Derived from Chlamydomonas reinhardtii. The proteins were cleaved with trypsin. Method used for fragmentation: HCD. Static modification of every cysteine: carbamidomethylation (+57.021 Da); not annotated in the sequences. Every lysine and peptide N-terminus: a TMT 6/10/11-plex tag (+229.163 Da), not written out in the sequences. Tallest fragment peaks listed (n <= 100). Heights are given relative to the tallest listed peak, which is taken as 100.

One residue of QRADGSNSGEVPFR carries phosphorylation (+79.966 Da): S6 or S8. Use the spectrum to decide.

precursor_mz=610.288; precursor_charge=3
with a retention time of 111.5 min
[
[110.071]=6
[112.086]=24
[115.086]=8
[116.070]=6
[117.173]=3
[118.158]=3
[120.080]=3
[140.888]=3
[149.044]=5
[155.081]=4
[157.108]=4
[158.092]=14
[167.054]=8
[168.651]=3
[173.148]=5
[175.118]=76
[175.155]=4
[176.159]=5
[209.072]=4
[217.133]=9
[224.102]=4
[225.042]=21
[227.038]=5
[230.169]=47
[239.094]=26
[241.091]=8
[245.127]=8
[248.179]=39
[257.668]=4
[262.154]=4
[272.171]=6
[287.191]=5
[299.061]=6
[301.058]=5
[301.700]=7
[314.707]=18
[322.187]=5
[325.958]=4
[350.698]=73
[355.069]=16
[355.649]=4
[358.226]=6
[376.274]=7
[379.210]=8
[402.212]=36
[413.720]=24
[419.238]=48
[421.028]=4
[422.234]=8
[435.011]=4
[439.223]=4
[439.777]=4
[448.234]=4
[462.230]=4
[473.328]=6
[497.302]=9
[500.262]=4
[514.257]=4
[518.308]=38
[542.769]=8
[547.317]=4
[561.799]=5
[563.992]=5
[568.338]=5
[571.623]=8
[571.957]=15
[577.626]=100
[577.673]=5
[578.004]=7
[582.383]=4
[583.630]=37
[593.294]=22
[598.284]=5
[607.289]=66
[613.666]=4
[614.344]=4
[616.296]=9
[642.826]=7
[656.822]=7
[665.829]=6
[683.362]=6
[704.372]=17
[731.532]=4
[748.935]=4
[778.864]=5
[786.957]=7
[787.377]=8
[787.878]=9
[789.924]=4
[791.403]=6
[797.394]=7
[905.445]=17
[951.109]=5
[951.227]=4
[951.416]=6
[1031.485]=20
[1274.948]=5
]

S6 fits y7 at 791.403 and y8 at 905.445; the alternative, S8, fails to. Modification site S6, peptide QRADGS[Phospho]NSGEVPFR.

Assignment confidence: 0.99
Fragment assignments:
ion	m/z
immonium R-NH3	112.086
immonium F	120.080
y1-H2O	157.108
y1-NH3	158.092
y1	175.118
internal PF-CO	217.133
intact tag	230.169
internal PF	245.127
b2(2+)	257.668
y2	322.187
b4(2+)	350.698
b1	358.226
b5(2+)	379.210
y3-NH3	402.212
b6-H3PO4(2+)	413.720
y3	419.238
b2-NH3	497.302
b8-H3PO4(2+)	514.257
y4	518.308
b9-H3PO4(2+)	542.769
b3-NH3	568.338
prec-H3PO4(3+)	577.626
b10-H3PO4(2+)	607.289
b11-H3PO4(2+)	656.822
b4-NH3	683.362
y6	704.372
y7	791.403
y8	905.445
y10-H3PO4	1031.485